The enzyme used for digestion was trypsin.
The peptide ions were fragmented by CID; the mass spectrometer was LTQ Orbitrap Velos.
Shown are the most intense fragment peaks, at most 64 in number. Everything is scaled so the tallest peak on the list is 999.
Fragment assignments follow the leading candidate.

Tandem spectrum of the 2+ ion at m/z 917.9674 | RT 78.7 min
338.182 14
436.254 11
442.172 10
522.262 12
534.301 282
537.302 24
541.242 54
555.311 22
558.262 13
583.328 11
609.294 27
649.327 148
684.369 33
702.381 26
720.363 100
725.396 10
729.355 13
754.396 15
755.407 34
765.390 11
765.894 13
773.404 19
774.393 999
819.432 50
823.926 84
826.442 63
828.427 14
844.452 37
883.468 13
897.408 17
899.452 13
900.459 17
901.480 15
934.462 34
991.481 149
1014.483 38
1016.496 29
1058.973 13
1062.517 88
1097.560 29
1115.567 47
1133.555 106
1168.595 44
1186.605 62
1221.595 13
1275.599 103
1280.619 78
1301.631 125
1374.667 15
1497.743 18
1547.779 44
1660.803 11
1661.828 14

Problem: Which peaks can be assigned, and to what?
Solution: y2 +YR = 338.182, y4 +PV = 534.301, y5 +D = 649.327, y6 +A = 720.363, y7 +V = 819.432, y8 +D = 934.462, y9 +G = 991.481, y10 +A = 1062.517, y11 +A = 1133.555, y12 +F = 1280.619, y15 +PGL = 1547.779, y15²⁺ = 774.393, y16²⁺ +V = 823.926, b6 = 555.311, b7 +F = 702.381, b9 +AA = 844.452, b10 +G = 901.480, b11 +D = 1016.496, b12 +V = 1115.567, b13 +A = 1186.605, b14 +D = 1301.631, b16 +PV = 1497.743, b17 +Y = 1660.803, y15-H2O²⁺ = 765.390, b6-H2O = 537.302, b7-H2O = 684.369, b8-H2O = 755.407, b9-H2O = 826.442, b10-H2O = 883.468, b12-H2O = 1097.560, b13-H2O = 1168.595, y15-H2O²⁺ iso1 = 765.894

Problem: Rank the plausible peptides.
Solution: TSVPGLFAAGDVADPVYR (0.99)

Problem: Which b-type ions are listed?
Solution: b6, b7, b9, b10, b11, b12, b13, b14, b16 and b17.

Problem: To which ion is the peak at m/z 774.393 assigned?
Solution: Peak at m/z 774.393, assigned y15²⁺: the last 15 residues (PGLFAAGDVADPVYR), charge 2+.